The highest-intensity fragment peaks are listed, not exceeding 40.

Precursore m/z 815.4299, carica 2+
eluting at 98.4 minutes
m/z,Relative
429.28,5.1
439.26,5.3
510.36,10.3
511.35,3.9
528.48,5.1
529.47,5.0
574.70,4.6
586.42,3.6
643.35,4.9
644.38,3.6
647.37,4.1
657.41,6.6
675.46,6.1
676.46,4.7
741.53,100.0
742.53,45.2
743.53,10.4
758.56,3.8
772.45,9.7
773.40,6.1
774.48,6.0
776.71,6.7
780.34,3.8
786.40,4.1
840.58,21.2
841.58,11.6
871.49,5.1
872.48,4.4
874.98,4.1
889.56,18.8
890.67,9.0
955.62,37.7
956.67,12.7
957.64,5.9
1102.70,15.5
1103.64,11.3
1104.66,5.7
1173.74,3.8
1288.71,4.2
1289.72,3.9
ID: ELVDAFDVPDQIIR [0.99]
Calculated mass: 1628.8410 Da
Precursor mass error: +2.6 ppm
Bonds covered: 7 of 13
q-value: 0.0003
Order not fixed by the main ion series: E1-V3, P9-D10, Q11-R14
Explained peaks: 741.53 [y6], 742.53 [y6 iso1], 955.62 [y8], 840.58 [y7], 889.56 [b8], 1102.70 [y9], 956.67 [y8 iso1], 841.58 [y7 iso1], 1103.64 [y9 iso1], 510.36 [b5-H2O], 772.45 [b7-H2O], 890.67 [b8 iso1], 657.41 [b6-H2O], 773.40 [b7-H2O iso1], 675.46 [b6], 439.26 [b4-H2O], 871.49 [b8-H2O], 528.48 [b5], 429.28 [a4], 529.47 [y4], 1288.71 [y11], 647.37 [a6], 1289.72 [y11 iso1], 511.35 [b5-H2O iso1], 1173.74 [y10]

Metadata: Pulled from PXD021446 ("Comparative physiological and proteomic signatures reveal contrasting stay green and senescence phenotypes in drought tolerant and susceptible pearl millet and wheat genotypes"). Organisms in this study: Triticum aestivum and [Pennisetum] glaucum subsp. monodii. The sample was digested using trypsin. The spectra come from LTQ Orbitrap Elite, and fragmentation was by CID. Fragments were measured at unit resolution, so match them within 0.5 m/z.